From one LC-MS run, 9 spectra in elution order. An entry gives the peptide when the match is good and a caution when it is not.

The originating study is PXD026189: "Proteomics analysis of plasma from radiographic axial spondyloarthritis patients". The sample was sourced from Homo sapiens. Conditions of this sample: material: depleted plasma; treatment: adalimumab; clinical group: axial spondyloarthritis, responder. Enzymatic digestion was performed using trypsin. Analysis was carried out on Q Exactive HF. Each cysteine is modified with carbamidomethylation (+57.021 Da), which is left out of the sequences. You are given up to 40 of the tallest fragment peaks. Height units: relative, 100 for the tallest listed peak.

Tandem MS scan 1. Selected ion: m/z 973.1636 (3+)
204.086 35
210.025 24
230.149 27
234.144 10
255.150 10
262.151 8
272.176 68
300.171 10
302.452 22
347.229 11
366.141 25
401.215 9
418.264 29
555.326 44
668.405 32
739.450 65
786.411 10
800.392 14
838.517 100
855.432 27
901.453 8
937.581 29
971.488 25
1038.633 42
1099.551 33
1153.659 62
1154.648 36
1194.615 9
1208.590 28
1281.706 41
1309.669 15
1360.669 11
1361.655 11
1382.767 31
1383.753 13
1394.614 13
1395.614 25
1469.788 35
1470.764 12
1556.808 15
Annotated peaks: 838.517: y8 | 272.176: a2 | 739.450: y7 | 1153.659: y11 | 555.326: y5 | 1038.633: y10 | 1281.706: y12 | 1469.788: y14 | 1099.551: b9 | 668.405: y6 | 1382.767: y13 | 937.581: y9 | 418.264: y4 | 230.149: internal TK | 971.488: b8 | 1556.808: y15 | 1360.669: b12 | 347.229: y3 | 234.144: y2 | 300.171: b2 | 786.411: b6 | 401.215: b3 | 1194.615: y23++
Rank 1: WITKQ[Deamidated]QNAQGGFSSTQDTVVALHALSK at M+1
Reliability: moderate, 70%
Alternatives: WITKQQ[Deamidated]NAQGGFSSTQ[Deamidated]DTVVALHALSK [very weak, 5%]; WITKQ[Deamidated]QNAQGGFSSTQ[Deamidated]DTVVALHALSK [very weak, 5%]

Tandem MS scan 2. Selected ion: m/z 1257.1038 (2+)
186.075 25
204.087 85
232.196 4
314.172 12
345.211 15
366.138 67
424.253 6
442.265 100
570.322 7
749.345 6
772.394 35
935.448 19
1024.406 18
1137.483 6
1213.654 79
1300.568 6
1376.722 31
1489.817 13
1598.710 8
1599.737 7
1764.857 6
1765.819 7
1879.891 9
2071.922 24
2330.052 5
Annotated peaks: 442.265: y4 | 1213.654: y11 | 1376.722: y12 | 2071.922: b18 | 1024.406: b9 | 345.211: y3 | 1489.817: y13 | 1879.891: y16 | 570.322: y5 | 1764.857: y15 | 1300.568: b11 | 749.345: b7 | 424.253: y4-H2O | 1137.483: b10
Rank 1: IASFSQN[Deamidated]CDIYPGKDFVQPPTK
Reliability: moderate, 80%
Alternatives: IASFSQ[Deamidated]NCDIYPGKDFVQPPTK [very weak, 5%]
The site of the modification is ambiguous.

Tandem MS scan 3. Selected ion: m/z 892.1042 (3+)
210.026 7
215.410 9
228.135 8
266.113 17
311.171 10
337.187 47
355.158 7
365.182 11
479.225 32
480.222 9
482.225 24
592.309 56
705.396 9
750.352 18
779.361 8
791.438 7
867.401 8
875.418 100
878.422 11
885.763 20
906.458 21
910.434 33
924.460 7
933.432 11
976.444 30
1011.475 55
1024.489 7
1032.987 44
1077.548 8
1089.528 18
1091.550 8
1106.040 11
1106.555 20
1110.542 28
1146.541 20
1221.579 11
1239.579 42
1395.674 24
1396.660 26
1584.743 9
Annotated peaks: 875.418: y15++ | 592.309: b6-NH3 | 1011.475: y8 | 1032.987: y18++ | 1239.579: y10 | 910.434: y7 | 479.225: b5-NH3 | 976.444: y17++ | 1110.542: y9 | 1395.674: y12 | 906.458: b9-H2O | 885.763: precursor-H2O+++ | 1146.541: y20++ | 1089.528: y19++ | 266.113: b3-NH3 | 365.182: b4-NH3 | 1221.579: y10-H2O | 311.171: internal PVN | 705.396: b7-NH3 | 228.135: internal NL | 791.438: b8-H2O | 1024.489: y18-NH3++ | 355.158: internal PEQ
Rank 1: QGPVNLLSDPEQGVEVTGQ[Deamidated]YEREK at M+1
Reliability: strong, 85%
Alternatives: Q[Deamidated]GPVNLLSDPEQGVEVTGQ[Deamidated]YEREK [very weak, 5%]
A deamidated peptide is hard to tell from a heavier isotope of the unmodified one.
Bond coverage: 10 of 23
Order taken from the database: Q1-V4, S8-D9, P10-Q12, G13-V14, G18-K24

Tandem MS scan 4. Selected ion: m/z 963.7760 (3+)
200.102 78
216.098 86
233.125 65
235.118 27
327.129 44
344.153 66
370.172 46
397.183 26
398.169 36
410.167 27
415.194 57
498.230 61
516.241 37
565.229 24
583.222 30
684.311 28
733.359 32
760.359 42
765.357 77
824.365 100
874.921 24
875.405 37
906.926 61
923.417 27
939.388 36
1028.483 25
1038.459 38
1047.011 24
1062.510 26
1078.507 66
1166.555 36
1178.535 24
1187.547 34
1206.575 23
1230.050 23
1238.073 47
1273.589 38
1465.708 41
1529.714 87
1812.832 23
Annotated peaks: nothing assigned
Rank 1: none found

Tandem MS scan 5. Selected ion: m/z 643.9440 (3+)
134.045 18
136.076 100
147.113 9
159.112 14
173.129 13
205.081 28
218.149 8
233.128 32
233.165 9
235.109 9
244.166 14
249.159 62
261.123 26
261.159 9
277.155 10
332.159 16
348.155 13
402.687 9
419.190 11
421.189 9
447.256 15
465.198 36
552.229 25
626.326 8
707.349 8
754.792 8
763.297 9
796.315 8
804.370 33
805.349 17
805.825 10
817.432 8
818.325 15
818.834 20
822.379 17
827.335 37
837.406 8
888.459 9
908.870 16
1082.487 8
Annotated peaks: 136.076: Imm-Y | 249.159: a2 | 827.335: y16++ | 908.870: y17++ | 818.325: y16-H2O++ | 447.256: y5 | 348.155: internal EAF | 419.190: internal EAFA | 277.155: b2 | 147.113: y1 | 218.149: y2 | 837.406: y8
Rank 1: LYGSEAFATDFQDSAAAK with a calcium ion in place of two protons (+37.947 Da); the site is not settled
Reliability: weak, 40%

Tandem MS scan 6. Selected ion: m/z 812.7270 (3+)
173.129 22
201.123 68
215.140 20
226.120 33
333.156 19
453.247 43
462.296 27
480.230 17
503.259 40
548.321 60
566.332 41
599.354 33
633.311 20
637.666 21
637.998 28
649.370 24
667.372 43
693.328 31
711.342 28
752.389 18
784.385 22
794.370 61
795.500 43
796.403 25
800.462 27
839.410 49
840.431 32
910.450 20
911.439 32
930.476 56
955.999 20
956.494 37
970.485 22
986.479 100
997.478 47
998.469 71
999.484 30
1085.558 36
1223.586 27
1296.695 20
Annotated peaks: 986.479: y8 | 839.410: y7 | 997.478: b8 | 667.372: b5 | 1085.558: y9 | 711.342: y12-H2O++ | 1223.586: b10 | 796.403: b6 | 910.450: b7 | 752.389: y6
Rank 1: IRAYYENSPQ[Deamidated]QVFSTEFEVK
Reliability: very weak, 25%
Alternatives: IRAYYEN[Deamidated]SPQQVFSTEFEVK [very weak, 10%]
The site of the modification is ambiguous.

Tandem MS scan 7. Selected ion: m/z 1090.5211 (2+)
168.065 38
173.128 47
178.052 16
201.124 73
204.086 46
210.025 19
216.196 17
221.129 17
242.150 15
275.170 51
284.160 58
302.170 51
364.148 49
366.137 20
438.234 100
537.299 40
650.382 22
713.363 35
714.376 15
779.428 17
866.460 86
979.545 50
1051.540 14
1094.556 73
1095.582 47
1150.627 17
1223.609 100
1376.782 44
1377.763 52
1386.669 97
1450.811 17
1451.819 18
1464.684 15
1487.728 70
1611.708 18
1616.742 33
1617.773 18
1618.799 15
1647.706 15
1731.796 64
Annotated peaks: 438.234: y4 | 1223.609: y11 | 1386.669: y12 | 866.460: y8 | 1094.556: y10 | 201.124: b2 | 1487.728: y13 | 1731.796: y15 | 284.160: b3-H2O | 302.170: b3 | 275.170: y3 | 979.545: y9 | 364.148: internal TFN[Deamidated] | 173.128: a2 | 537.299: y5 | 1616.742: y14 | 650.382: y6 | 779.428: y7
Rank 1: SLTFN[Deamidated]ETYQ[Deamidated]DISELVYGAK
Reliability: strong, 95%
Bond coverage: 15 of 18
Order taken from the database: S1-L2, G17-K19

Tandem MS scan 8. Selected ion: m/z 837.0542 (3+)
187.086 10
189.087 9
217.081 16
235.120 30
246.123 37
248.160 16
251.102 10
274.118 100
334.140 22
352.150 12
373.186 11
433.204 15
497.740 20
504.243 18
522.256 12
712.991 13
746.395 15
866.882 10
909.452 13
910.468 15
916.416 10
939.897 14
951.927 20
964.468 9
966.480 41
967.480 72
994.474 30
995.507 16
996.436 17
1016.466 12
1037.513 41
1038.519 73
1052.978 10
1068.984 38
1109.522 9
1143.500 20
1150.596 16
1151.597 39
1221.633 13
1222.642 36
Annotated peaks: 274.118: b2 | 1068.984: y19++ | 246.123: a2 | 994.474: y9 | 996.436: b17++ | 217.081: y2-H2O | 939.897: b16++ | 712.991: y19+++ | 373.186: b3 | 1052.978: b18++
Rank 1: SWVPHTFESELSDPVELLVAES and a calcium ion in place of two protons (+37.947 Da), position not fixed by the fragments
Reliability: weak, 40%

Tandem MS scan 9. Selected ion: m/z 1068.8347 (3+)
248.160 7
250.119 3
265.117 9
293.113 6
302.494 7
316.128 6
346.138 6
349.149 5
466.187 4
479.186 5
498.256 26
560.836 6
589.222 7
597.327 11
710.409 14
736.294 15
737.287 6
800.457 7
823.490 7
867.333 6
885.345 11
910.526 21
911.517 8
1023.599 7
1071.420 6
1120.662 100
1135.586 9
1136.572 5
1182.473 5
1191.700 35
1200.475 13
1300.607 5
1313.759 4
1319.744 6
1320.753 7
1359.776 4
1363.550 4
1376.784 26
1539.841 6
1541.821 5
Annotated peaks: 1120.662: y10 | 1191.700: y11 | 498.256: y4 | 1376.784: y13 | 910.526: y8 | 736.294: b6-H2O | 710.409: y6 | 1200.475: b9 | 597.327: y5 | 885.345: b7 | 265.117: a2 | 1023.599: y9 | 1320.753: y12 iso1 | 589.222: b5-H2O | 823.490: y7 | 248.160: y2 | 1539.841: y14 | 1071.420: b8 | 867.333: b7-H2O | 737.287: b6-NH3 | 293.113: b2 | 1319.744: y12 | 346.138: b3-H2O | 316.128: internal WE | 560.836: y10++ | 479.186: b4 | 349.149: internal YGQ | 1182.473: b9-H2O | 1363.550: b10
Rank 1: EYAN[Deamidated]QFMWEYSTNYGQAPLSLLVSYTK
Reliability: moderate, 75%
Alternatives: EYANQ[Deamidated]FMWEYSTNYGQAPLSLLVSYTK [very weak, 25%]
The site of the modification is ambiguous.